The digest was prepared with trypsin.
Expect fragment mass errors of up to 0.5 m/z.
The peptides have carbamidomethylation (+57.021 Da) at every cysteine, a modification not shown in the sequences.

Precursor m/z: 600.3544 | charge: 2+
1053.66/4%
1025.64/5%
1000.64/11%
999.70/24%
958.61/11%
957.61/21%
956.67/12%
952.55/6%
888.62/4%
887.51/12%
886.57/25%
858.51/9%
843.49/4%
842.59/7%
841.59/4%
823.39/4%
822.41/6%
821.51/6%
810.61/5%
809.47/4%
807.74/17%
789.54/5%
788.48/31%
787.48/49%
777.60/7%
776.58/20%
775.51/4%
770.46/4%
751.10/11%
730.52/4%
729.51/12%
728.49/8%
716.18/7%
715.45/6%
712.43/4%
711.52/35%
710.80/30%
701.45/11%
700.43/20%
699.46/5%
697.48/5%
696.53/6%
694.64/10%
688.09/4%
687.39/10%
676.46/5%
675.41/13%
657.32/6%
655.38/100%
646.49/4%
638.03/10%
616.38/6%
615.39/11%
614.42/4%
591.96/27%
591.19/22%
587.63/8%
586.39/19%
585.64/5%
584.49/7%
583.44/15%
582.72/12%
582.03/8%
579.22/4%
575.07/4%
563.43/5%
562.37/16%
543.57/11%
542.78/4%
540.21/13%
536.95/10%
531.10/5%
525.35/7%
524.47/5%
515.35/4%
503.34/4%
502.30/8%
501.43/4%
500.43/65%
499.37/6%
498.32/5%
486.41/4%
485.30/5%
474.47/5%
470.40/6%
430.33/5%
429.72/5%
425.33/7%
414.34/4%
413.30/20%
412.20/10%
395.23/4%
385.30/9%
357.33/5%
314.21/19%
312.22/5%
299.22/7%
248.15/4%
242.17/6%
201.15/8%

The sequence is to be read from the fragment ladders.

At charge 2+, a precursor m/z of 600.3544 gives a neutral mass of 1198.694 Da.

The y series goes from the C-terminus, and its starting value is water plus a proton (19.018):
y2 248.15: +229.13 = a gap that may be D + N, or K/Q + T (this step gives no order)
y? 586.39: +338.24 = a stretch that the mass alone does not identify
y? 700.43: +114.04 = N
y? 787.48: +87.05 = S
y? 886.57: +99.09 = V
y? 999.70: +113.13 = L/I
Final y -> MH+: 200.00 = a gap that may be A + E, or L/I + S, or T + V (this step gives no order)

b series, reading in from the N-terminus, initial value a proton (1.007):
b2 201.15: +200.14 = a gap that may be A + E, or L/I + S, or T + V (this step gives no order)
b3 314.21: +113.06 = L/I
b4 413.30: +99.09 = V
b6 614.42: +201.12 = a gap that may be N + S (this step gives no order)
b7 711.52: +97.10 = P
b9 952.55: +241.03 = a gap that may be K/Q + L/I (this step gives no order)
b10 1053.66: +101.11 = T
MH+ minus water minus the last b ion: 128.03 = K/Q

Partial sequence: [gap 200.14]LVSNP[gap 241.03]T(K/Q). Read L as L or I.

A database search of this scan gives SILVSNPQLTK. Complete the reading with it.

SI weighs 200.116, for the gap of 200.14.
QL weighs 241.143, for the gap of 241.03.
Whole peptide: calculated 1198.692 Da, measured 1198.694.

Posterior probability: 99%
Marked peaks:
y2 248.15
y5 586.39
y6 700.43
y7 787.48
y8 886.57
y9 999.70
b2 201.15
b3 314.21
b4 413.30
b6 614.42
b7 711.52
b9 952.55
b10 1053.66
y7-NH3 770.46
b4-H2O 395.23
b8-H2O 821.51
a4 385.30
a10 1025.64
b5 or y9++ 500.43
b4 13C 414.34
y6 13C 701.45
b7 13C 712.43
y7 13C 788.48
y8 13C 887.51
y9 13C 1000.64